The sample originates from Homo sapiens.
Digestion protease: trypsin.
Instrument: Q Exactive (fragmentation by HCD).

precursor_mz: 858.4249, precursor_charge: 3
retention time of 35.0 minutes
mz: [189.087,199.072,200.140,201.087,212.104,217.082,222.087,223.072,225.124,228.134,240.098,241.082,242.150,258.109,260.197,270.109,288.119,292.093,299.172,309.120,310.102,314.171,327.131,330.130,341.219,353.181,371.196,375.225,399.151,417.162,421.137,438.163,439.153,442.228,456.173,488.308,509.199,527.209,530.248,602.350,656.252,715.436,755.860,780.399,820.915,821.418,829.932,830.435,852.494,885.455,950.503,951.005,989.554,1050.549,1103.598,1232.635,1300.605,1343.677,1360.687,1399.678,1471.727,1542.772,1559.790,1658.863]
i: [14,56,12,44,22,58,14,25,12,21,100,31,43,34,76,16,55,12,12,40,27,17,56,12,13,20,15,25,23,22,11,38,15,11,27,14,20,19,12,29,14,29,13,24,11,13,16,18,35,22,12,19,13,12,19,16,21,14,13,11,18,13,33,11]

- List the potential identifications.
  * EQSEAELQVAQQENHHLNLDLK	secure, 99%

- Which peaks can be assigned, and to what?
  {"b2-H2O": 240.10, "y2": 260.20, "int SE": 217.08, "b3-H2O": 327.13, "int SE-H2O": 199.07, "int SEA": 288.12, "int EA": 201.09, "int LQ": 242.15, "y7": 852.49, "b2": 258.11, "y13": 1559.79, "b2-NH3": 241.08, "y5": 602.35, "y6": 715.44, "b4-H2O": 456.17, "y3": 375.23, "y13(2+)": 780.40, "int SEAE": 417.16, "y15-NH3(2+)": 885.46, "int QV": 228.13, "int ELQ-H2O": 353.18, "b5-H2O": 527.21, "y9": 1103.60, "y16(2+)+i": 951.01, "y14(2+)+i": 830.44, "y12-NH3": 1471.73, "int AEL": 314.17, "y14(2+)": 829.93, "y10": 1232.64, "int SEA-H2O": 270.11, "int ELQ": 371.20, "y11-NH3": 1343.68, "b6-H2O": 656.25, "int SE-CO": 189.09, "y4": 488.31, "y8": 989.55, "y13-NH3": 1542.77, "int LQV": 341.22, "y11": 1360.69, "y14-NH3(2+)": 821.42, "int QVA": 299.17, "y16(2+)": 950.50, "int EAE": 330.13, "int QV-CO": 200.14, "y18(2+)": 1050.55, "int AELQ": 442.23, "y14": 1658.86}